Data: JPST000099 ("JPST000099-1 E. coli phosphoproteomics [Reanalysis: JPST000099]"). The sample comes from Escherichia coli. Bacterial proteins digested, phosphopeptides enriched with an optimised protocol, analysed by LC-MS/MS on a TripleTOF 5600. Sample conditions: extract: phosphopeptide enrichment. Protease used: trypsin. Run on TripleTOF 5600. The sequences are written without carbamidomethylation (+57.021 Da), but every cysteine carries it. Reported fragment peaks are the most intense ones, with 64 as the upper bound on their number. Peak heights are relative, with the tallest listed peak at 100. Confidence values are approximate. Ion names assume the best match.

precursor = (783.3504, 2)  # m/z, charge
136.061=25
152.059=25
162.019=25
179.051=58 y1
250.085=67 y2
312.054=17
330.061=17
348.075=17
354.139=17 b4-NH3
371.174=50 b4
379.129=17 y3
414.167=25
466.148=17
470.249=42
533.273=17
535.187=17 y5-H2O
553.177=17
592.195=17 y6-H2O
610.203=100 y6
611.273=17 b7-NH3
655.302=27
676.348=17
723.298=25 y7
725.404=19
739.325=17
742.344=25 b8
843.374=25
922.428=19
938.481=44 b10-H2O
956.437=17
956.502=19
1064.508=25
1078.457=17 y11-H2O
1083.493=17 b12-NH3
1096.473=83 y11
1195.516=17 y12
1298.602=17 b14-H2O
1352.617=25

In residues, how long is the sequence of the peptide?
Length: 16 residues.

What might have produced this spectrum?
1. NGQAVGTNTIGSSEAC [firm, 99%]

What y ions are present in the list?
y1, y2, y3, y6, y7, y11 and y12.